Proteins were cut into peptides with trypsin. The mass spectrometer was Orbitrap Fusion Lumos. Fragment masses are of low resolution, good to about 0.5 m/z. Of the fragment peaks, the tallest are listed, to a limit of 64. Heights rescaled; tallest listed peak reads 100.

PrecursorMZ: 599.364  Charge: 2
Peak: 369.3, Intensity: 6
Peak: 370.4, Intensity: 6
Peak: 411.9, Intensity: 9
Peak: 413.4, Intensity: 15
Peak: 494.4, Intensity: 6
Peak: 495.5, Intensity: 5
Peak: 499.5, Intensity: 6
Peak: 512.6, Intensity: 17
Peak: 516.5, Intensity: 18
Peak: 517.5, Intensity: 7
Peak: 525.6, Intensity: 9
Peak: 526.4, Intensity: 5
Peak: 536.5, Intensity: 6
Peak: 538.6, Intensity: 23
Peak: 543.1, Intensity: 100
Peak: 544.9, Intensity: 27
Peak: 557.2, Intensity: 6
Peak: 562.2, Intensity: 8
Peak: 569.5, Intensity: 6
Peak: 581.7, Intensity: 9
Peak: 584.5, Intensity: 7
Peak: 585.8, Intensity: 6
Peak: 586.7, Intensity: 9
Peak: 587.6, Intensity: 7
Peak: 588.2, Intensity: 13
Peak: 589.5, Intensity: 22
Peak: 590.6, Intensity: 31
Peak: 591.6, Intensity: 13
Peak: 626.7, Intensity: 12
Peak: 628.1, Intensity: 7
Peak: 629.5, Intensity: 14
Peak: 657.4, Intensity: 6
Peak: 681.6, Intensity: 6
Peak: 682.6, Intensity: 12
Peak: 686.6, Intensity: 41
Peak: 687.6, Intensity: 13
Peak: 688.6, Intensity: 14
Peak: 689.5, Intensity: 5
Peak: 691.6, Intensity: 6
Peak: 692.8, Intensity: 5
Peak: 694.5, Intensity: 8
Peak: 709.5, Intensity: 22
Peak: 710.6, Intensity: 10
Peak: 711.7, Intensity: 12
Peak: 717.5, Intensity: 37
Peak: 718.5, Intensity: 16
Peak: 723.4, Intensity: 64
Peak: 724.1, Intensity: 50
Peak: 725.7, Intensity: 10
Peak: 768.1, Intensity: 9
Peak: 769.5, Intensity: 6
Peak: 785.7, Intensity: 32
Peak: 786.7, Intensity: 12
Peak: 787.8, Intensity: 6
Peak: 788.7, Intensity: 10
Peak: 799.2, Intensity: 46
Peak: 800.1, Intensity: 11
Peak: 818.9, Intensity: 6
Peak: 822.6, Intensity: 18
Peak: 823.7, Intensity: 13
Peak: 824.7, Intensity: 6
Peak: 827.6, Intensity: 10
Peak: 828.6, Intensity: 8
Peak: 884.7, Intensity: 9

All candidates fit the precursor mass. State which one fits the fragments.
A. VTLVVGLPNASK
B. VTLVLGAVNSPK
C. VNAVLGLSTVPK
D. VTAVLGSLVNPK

VTLVVGLPNASK, choice A.

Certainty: very strong, 99%
Annotation:
m/z 413.4: b4
m/z 494.4: b5-H2O
m/z 512.6: b5
m/z 516.5: y5
m/z 517.5: y5+i
m/z 569.5: b6
m/z 590.6: p-H2O²⁺
m/z 629.5: y6
m/z 682.6: b7
m/z 686.6: y7
m/z 687.6: y7+i
m/z 785.7: y8
m/z 786.7: y8+i
m/z 884.7: y9